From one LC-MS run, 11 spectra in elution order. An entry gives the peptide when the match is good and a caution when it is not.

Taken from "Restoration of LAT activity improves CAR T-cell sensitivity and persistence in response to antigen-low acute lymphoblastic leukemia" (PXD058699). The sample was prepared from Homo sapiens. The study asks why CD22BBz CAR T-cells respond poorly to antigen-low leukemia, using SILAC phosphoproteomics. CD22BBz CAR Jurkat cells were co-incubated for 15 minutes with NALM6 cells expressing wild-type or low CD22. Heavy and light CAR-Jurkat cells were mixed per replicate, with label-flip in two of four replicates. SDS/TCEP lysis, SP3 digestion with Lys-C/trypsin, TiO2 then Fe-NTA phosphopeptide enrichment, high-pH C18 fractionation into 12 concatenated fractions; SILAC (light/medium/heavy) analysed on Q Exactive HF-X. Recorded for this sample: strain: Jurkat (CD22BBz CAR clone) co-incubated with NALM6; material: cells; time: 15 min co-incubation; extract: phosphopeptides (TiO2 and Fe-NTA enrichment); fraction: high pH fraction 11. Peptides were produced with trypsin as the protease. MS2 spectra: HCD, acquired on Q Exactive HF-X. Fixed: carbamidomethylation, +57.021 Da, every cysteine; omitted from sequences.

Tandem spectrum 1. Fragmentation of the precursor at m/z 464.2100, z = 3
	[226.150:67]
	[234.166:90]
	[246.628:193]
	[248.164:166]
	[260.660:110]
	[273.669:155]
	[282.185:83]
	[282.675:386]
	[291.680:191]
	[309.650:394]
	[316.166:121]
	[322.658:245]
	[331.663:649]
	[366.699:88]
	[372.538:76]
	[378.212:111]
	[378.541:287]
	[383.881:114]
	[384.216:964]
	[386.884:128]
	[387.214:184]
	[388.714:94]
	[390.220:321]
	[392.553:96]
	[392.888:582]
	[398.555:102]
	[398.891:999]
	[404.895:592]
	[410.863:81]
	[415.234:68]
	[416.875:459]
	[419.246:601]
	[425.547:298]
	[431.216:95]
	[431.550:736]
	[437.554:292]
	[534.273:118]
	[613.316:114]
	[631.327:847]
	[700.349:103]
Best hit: R[+6.0201]R[+6.0201]S[+79.9663]TS[+79.9663]PDHTR[+6.0201]
Probability: 0.70
Other possibilities: R[+6.0201]R[+6.0201]ST[+79.9663]S[+79.9663]PDHTR[+6.0201] (confidence 0.30)
What each peak is (top candidate): 282.19 [y2]; 419.25 [y3]; 534.27 [y4]; 631.33 [y5]; 316.17 [y5^2]; 246.63 [b3^2]; 613.32 [y5-H2O]; 700.35 [y6-H3PO4]; 248.16 [b4-H3PO4^2]; 331.66 [b5-H3PO4^2]; 431.55 [precursor-H3PO4^3]

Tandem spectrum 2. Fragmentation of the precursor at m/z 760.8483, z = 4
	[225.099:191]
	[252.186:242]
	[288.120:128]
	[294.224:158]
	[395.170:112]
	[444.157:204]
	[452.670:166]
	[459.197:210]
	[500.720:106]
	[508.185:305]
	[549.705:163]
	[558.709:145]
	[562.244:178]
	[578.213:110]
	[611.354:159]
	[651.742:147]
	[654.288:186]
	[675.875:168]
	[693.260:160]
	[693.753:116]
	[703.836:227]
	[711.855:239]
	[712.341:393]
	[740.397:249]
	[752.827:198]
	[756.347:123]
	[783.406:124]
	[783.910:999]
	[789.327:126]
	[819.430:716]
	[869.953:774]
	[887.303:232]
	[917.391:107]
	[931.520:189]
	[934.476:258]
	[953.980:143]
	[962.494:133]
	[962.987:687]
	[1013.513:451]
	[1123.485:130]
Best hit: SHS[+79.9663]HTQEQTGETASEEQR[+6.0201]PGGPSANVTK[+4.0251]
Probability: 0.65
Other possibilities: SHSHT[+79.9663]QEQTGETASEEQR[+6.0201]PGGPSANVTK[+4.0251] (confidence 0.25)
What each peak is (top candidate): 252.19 [y2]; 931.52 [y10]; 611.35 [y12^2]; 675.88 [y13^2]; 740.40 [y14^2]; 783.91 [y15^2]; 819.43 [y16^2]; 869.95 [y17^2]; 934.48 [y18^2]; 962.99 [y19^2]; 1013.51 [y20^2]; 225.10 [b2]; 887.30 [b7]; 444.16 [b7^2]; 508.19 [b8^2]; 558.71 [b9^2]; 651.74 [b11^2]; 953.98 [y19-H2O^2]; 789.33 [b7-H3PO4]; 395.17 [b7-H3PO4^2]; 917.39 [b8-H3PO4]; 459.20 [b8-H3PO4^2]; 549.71 [b9-H2O^2]; 578.21 [b10-H2O^2]; 693.26 [b12-H2O^2]; 693.75 [b12-NH3^2]; 756.35 [precursor-H2O^4]; 288.12 [int. TGE]

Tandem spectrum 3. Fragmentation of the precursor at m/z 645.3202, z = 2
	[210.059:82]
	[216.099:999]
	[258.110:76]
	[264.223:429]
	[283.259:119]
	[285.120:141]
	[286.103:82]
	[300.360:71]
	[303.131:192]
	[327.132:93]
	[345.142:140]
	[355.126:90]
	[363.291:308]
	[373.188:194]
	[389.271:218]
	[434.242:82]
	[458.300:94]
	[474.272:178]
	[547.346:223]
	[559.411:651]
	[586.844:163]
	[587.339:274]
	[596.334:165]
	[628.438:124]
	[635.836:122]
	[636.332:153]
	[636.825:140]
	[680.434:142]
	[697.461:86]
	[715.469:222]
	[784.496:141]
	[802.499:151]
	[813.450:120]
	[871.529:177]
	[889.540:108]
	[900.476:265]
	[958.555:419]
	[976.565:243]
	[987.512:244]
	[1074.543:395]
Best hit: TNSSSSS[+79.9663]PVVLK[+4.0251]
Probability: 0.95
What each peak is: 264.22 [y2]; 363.29 [y3]; 559.41 [y5]; 813.45 [y7]; 900.48 [y8]; 987.51 [y9]; 1074.54 [y10]; 216.10 [b2]; 303.13 [b3]; 628.44 [y6-H3PO4]; 715.47 [y7-H3PO4]; 802.50 [y8-H3PO4]; 976.57 [y10-H3PO4]; 285.12 [b3-H2O]; 286.10 [b3-NH3]; 596.33 [precursor-H3PO4^2]

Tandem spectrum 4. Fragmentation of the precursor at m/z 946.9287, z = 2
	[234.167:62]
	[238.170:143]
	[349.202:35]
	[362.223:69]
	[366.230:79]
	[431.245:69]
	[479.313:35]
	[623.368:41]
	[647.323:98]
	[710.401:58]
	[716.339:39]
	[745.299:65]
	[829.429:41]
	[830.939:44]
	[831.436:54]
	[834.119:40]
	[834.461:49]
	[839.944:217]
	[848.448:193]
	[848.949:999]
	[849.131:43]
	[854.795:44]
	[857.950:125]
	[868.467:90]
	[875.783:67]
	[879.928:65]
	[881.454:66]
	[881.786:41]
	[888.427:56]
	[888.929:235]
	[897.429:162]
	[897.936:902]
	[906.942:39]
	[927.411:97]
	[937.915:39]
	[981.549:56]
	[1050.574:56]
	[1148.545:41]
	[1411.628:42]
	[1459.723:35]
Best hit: R[+6.0201]AQS[+79.9663]TDS[+79.9663]LGTSGSLQSK[+4.0251]
Probability: 0.90
Other possibilities: R[+6.0201]AQST[+79.9663]DS[+79.9663]LGTSGSLQSK[+4.0251] (confidence 0.05)
What each peak is (top candidate): 238.17 [y2]; 366.23 [y3]; 479.31 [y4]; 623.37 [y6]; 710.40 [y7]; 868.47 [y9]; 981.55 [y10]; 1148.55 [y11]; 234.17 [b2]; 362.22 [b3]; 745.30 [b6]; 349.20 [y3-NH3]; 1050.57 [y11-H3PO4]; 431.25 [b4-H3PO4]; 647.32 [b6-H3PO4]; 927.41 [b8-H3PO4]; 897.94 [precursor-H3PO4^2]; 937.92 [precursor-H2O^2]

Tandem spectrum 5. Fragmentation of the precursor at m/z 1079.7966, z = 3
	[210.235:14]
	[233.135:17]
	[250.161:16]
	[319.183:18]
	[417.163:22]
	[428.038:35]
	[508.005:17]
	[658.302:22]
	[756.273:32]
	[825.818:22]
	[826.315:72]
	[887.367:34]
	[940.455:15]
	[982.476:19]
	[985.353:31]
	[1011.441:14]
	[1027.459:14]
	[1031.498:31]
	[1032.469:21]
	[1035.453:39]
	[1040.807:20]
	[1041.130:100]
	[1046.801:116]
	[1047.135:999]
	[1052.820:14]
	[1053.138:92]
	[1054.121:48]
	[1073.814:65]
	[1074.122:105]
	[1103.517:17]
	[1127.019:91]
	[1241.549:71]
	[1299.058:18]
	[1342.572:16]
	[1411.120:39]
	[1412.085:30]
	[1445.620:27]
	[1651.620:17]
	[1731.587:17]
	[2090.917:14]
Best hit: SR[+6.0201]S[+79.9663]HSDNDR[+6.0201]PNCSWNTQYSSAYYTSR[+6.0201]
Probability: 0.85
Other possibilities: something else (confidence 0.15)
What each peak is: 940.46 [y8]; 1103.52 [y9]; 2090.92 [y17]; 1127.02 [y18^2]; 1241.55 [y20^2]; 1299.06 [y21^2]; 1342.57 [y22^2]; 1411.12 [y23^2]; 250.16 [b2]; 417.16 [b3]; 756.27 [b6]; 985.35 [b8]; 1445.62 [y24-H3PO4^2]; 233.14 [b2-NH3]; 319.18 [b3-H3PO4]; 658.30 [b6-H3PO4]; 887.37 [b8-H3PO4]; 1047.14 [precursor-H3PO4^3]; 1073.81 [precursor-H2O^3]; 1074.12 [precursor-NH3^3]

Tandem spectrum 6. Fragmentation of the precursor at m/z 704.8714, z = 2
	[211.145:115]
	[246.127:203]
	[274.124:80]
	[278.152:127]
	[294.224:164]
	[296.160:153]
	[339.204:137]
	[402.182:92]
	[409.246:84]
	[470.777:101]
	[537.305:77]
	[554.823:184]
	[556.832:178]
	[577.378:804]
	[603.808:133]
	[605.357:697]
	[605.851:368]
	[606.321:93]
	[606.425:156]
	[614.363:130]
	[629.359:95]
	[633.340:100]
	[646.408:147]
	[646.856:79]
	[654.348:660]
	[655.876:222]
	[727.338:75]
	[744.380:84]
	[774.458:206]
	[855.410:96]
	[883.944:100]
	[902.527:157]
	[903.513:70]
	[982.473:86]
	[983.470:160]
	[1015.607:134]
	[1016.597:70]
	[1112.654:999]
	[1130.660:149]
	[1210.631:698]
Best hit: TPPLQQS[+79.9663]PSVIR[+6.0201]
Probability: 0.99
What each peak is: 294.22 [y2]; 577.38 [y5]; 744.38 [y6]; 1210.63 [y10]; 654.35 [y11^2]; 296.16 [b3]; 409.25 [b4]; 537.31 [b5]; 774.46 [y7-H3PO4]; 855.41 [y7-NH3]; 983.47 [y8-NH3]; 1015.61 [y9-H3PO4]; 1112.65 [y10-H3PO4]; 556.83 [y10-H3PO4^2]; 605.36 [y11-H3PO4^2]; 278.15 [b3-H2O]; 655.88 [precursor-H3PO4^2]; 211.15 [int. PL]; 339.20 [int. PLQ]

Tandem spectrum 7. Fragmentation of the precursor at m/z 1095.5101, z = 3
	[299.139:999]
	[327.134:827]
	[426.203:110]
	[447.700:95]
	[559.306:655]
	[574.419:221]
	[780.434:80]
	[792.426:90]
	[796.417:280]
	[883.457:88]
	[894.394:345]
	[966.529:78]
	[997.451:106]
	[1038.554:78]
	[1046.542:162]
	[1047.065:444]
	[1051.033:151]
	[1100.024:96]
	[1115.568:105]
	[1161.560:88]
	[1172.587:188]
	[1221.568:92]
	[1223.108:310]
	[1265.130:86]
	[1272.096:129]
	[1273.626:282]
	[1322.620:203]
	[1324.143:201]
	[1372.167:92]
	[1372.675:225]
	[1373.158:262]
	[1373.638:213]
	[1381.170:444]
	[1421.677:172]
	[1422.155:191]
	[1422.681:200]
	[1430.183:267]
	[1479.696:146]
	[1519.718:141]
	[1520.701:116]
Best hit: YYVNTTTNETTWER[+6.0201]PSSSPGIPAS[+79.9663]PGSHR[+6.0201]
Probability: 0.99
What each peak is: 559.31 [y5]; 894.39 [y8]; 447.70 [y8^2]; 1161.56 [y11]; 1519.72 [y15]; 1100.02 [y20^2]; 1221.57 [y22^2]; 1272.10 [y23^2]; 1322.62 [y24^2]; 1373.16 [y25^2]; 1479.70 [y27^2]; 327.13 [b2]; 426.20 [b3]; 796.42 [y8-H3PO4]; 966.53 [y10-H3PO4]; 792.43 [y16-H3PO4^2]; 1051.03 [y20-H3PO4^2]; 1115.57 [y21-H3PO4^2]; 1172.59 [y22-H3PO4^2]; 1223.11 [y23-H3PO4^2]; 1273.63 [y24-H3PO4^2]; 1324.14 [y25-H3PO4^2]; 1381.17 [y26-H3PO4^2]; 299.14 [a2]

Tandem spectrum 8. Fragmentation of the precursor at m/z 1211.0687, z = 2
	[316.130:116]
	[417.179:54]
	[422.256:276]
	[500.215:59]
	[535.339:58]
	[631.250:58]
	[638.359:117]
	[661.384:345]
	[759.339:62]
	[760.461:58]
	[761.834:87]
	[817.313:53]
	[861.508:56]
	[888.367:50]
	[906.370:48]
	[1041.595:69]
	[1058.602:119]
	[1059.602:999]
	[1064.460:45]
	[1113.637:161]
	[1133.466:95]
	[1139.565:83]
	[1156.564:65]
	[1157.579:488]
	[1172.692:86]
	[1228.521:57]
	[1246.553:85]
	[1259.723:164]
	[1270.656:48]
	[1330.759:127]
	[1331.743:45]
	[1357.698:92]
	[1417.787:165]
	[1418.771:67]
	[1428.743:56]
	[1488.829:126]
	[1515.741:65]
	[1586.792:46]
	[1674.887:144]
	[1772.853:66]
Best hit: WETTMGEASASIPTTVGS[+79.9663]LPSSK[+4.0251]
Probability: 0.98
What each peak is: 422.26 [y4]; 535.34 [y5]; 1157.58 [y11]; 1270.66 [y12]; 1357.70 [y13]; 1428.74 [y14]; 1515.74 [y15]; 1586.79 [y16]; 1772.85 [y18]; 316.13 [b2]; 417.18 [b3]; 906.37 [b8]; 661.38 [y7-H3PO4]; 760.46 [y8-H3PO4]; 861.51 [y9-H3PO4]; 1059.60 [y11-H3PO4]; 1139.57 [y11-H2O]; 1172.69 [y12-H3PO4]; 1259.72 [y13-H3PO4]; 1330.76 [y14-H3PO4]; 1417.79 [y15-H3PO4]; 1488.83 [y16-H3PO4]; 1674.89 [y18-H3PO4]; 500.22 [b4-H2O]; 631.25 [b5-H2O]; 817.31 [b7-H2O]; 888.37 [b8-H2O]; 1133.47 [b11-H2O]; 1246.55 [b12-H2O]

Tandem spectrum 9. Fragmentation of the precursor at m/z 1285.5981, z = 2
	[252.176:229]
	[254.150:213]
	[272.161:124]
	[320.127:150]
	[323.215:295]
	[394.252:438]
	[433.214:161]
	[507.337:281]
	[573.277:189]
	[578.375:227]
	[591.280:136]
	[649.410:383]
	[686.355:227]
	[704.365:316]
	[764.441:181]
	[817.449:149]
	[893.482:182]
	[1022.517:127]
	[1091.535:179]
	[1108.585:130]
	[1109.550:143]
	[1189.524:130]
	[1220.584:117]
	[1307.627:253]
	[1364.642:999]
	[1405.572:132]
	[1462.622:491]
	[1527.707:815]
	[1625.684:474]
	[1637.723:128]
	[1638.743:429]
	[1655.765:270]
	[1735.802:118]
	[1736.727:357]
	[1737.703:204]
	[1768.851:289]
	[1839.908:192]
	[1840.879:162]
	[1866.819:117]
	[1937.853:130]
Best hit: LSAITM[+15.9949]ALQYGSES[+79.9663]EEDAALAAAR[+6.0201]
Probability: 0.95
What each peak is: 252.18 [y2]; 323.22 [y3]; 394.25 [y4]; 507.34 [y5]; 578.38 [y6]; 649.41 [y7]; 764.44 [y8]; 893.48 [y9]; 1022.52 [y10]; 1189.52 [y11]; 1462.62 [y14]; 1625.68 [y15]; 1866.82 [y17]; 1937.85 [y18]; 272.16 [b3]; 704.37 [b7]; 817.45 [b8]; 1108.59 [b10]; 1220.58 [y12-H3PO4]; 1307.63 [y13-H3PO4]; 1527.71 [y15-H3PO4]; 1655.77 [y16-H3PO4]; 1736.73 [y16-NH3]; 1768.85 [y17-H3PO4]; 1839.91 [y18-H3PO4]; 254.15 [b3-H2O]; 686.36 [b7-H2O]; 1091.54 [b10-NH3]; 1364.64 [b13-NH3]; 320.13 [int. TM[+15.9949]A]; 433.21 [int. AITM[+15.9949]]

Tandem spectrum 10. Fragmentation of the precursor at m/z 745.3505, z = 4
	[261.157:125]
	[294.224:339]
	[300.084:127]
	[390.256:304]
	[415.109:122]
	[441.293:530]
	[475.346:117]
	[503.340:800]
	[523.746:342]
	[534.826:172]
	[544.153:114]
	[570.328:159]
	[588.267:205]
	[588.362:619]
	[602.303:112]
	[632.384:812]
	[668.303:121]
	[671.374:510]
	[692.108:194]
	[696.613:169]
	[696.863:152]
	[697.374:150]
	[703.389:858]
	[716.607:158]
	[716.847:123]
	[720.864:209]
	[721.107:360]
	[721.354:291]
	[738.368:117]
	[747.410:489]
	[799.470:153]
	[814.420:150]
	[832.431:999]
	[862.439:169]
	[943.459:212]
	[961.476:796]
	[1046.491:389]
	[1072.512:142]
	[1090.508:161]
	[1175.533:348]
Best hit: KTGTT[+79.9663]VPES[+79.9663]IHS[+79.9663]FIGDGLVKPEALNK
Probability: 0.20
Other possibilities: KTGT[+79.9663]TVPES[+79.9663]IHS[+79.9663]FIGDGLVKPEALNK (confidence 0.20); KT[+79.9663]GTTVPES[+79.9663]IHS[+79.9663]FIGDGLVKPEALNK (confidence 0.15); something else (confidence 0.45)
What each peak is (top candidate): 261.16 [y2]; 671.37 [y6]; 799.47 [y7]; 534.83 [y10^2]; 602.30 [y16^3]; 668.30 [b6]; 570.33 [b6-H3PO4]

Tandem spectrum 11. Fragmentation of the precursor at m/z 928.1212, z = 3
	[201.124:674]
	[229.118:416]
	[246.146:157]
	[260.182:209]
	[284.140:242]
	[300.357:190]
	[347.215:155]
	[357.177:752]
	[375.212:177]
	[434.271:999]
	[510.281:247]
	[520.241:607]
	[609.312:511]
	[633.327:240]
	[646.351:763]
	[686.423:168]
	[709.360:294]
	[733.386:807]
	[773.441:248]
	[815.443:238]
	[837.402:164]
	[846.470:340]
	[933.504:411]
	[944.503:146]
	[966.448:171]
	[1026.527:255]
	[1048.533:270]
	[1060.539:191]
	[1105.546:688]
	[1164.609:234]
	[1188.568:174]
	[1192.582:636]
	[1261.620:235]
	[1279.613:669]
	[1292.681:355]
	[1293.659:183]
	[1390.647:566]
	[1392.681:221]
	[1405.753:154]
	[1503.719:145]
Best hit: DLQYITVS[+79.9663]K[+4.0251]EELSSGDSLSPDPWK[+4.0251]
Probability: 0.50
Other possibilities: DLQYIT[+79.9663]VSK[+4.0251]EELSSGDSLSPDPWK[+4.0251] (confidence 0.45)
What each peak is (top candidate): 434.27 [y3]; 646.35 [y5]; 733.39 [y6]; 846.47 [y7]; 933.50 [y8]; 1048.53 [y9]; 1105.55 [y10]; 1192.58 [y11]; 1279.61 [y12]; 1392.68 [y13]; 229.12 [b2]; 357.18 [b3]; 520.24 [b4]; 633.33 [b5]; 1261.62 [b10]; 1390.65 [b11]; 1503.72 [b12]; 966.45 [y17-H2O^2]; 1026.53 [y19-H3PO4^2]; 1164.61 [y21-H3PO4^2]; 815.44 [b7-H2O]; 1292.68 [b11-H3PO4]; 1405.75 [b12-H3PO4]; 201.12 [a2]; 284.14 [int. PW]